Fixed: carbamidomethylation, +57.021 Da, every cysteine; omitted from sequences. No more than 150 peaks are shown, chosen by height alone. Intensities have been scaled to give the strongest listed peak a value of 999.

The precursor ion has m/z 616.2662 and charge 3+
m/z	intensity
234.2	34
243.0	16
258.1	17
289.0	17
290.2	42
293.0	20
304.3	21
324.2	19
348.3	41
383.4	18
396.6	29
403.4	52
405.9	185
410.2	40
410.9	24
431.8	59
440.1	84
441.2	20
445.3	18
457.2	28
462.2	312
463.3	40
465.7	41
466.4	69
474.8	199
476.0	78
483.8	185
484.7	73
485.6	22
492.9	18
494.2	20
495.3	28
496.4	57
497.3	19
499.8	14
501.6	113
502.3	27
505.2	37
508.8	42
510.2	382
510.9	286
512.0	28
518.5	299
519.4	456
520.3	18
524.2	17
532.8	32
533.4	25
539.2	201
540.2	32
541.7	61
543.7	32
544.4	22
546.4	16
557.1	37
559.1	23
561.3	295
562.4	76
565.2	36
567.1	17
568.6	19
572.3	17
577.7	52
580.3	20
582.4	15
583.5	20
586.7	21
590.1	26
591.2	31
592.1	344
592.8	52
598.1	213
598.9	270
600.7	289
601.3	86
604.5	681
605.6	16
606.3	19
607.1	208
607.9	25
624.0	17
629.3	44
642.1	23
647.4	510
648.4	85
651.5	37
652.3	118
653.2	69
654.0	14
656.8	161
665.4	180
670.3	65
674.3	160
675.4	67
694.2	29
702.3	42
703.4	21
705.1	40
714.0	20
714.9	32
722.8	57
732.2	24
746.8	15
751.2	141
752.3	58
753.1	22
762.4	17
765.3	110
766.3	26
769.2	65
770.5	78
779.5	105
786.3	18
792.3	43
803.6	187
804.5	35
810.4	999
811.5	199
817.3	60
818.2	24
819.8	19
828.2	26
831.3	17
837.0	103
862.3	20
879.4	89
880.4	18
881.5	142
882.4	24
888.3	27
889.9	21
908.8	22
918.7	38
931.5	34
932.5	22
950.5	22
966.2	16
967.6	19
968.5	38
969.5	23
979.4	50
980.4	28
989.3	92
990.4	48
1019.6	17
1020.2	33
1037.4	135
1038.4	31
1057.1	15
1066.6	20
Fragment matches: 290.2 [y2], 403.4 [y3], 518.5 [y4], 647.4 [y5], 810.4 [y6], 405.9 [y6++], 881.5 [y7], 968.5 [y8], 765.3 [b6], 879.4 [b7], 440.1 [b7++], 483.8 [b8++], 1037.4 [b9], 519.4 [b9++], 600.7 [b10++], 665.4 [b11++], 779.5 [b13++], 837.0 [b14++], 474.8 [b8-H2O++], 510.2 [b9-H2O++], 592.1 [b10-H2O++], 648.4 [y5 iso1], 766.3 [b6 iso1], 811.5 [y6 iso1], 880.4 [b7 iso1], 882.4 [y7 iso1], 969.5 [y8 iso1], 1038.4 [b9 iso1]
Candidate: CKFEEANSAYEDLDR
Assignment confidence: confident
PTMs: only the fixed ones | Molecular formula: C77H115N21O30S | Monoisotopic mass: 1845.7839 Da | Precursor error: -3.9 ppm | Matched intensity: 44% | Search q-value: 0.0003 | Stretches of unproven order: C1-A6

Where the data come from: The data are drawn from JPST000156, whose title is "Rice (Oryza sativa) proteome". This one is from Oryza sativa. Cleavage enzyme: trypsin. The peptides were measured on LTQ Orbitrap. Fragment m/z values are accurate only to about 0.5.